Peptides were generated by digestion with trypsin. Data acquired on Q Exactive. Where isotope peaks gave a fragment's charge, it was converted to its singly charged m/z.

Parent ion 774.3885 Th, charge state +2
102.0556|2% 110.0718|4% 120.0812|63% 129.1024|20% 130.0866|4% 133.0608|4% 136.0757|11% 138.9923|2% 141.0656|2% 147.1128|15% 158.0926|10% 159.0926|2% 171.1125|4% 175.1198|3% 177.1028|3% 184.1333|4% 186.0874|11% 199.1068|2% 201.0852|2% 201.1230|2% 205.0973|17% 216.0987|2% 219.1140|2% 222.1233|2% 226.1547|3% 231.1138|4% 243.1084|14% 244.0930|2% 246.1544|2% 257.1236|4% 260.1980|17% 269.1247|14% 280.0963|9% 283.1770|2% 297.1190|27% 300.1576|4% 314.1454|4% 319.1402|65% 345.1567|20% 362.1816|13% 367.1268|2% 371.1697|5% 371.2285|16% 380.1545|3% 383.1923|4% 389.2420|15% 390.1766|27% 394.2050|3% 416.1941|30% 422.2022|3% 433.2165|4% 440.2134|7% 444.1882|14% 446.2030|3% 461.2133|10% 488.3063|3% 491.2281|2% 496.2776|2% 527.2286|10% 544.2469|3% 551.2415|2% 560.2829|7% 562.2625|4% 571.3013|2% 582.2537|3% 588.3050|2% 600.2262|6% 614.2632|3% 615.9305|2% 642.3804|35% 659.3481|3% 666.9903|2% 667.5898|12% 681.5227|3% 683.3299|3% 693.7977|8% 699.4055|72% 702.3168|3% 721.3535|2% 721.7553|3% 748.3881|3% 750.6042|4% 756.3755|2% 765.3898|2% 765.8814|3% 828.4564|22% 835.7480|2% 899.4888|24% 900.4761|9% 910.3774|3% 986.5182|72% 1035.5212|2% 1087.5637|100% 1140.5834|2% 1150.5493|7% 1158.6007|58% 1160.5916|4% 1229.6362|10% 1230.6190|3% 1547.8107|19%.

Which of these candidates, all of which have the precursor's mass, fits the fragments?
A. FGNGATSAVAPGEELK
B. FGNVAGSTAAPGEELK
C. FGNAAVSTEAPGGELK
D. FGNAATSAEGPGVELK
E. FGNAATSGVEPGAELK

FGNAATSAEGPGVELK, option D. The b and y ion matches total 6 for A, 6 for B, 11 for C, 17 for D and 13 for E.

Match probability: 99%
Fragment ions: immonium E at 102.0556, immonium F at 120.0812, y1-18 at 129.1024, y1-17 at 130.0866, y1 at 147.1128, int NA-28 at 158.0926, a2 at 177.1028, int NA at 186.0874, int AE at 201.0852, b2 at 205.0973, int GNA at 243.1084, int NAA at 257.1236, y2 at 260.1980, int GNAA at 314.1454, b3 at 319.1402, a4 at 362.1816, y3-18 at 371.2285, int PGVE at 383.1923, y3 at 389.2420, b4 at 390.1766, a5 at 433.2165, b5-17 at 444.1882, b5 at 461.2133, y4 at 488.3063, int PGVEL at 496.2776, b6-18 at 544.2469, b6 at 562.2625, y6 at 642.3804, y7 at 699.4055, b8-18 at 702.3168, precursor-18(2+) at 765.3898, precursor-17(2+) at 765.8814, y8 at 828.4564, y9 at 899.4888, y10 at 986.5182, y11 at 1087.5637, y12-18 at 1140.5834, y12 at 1158.6007, y13 at 1229.6362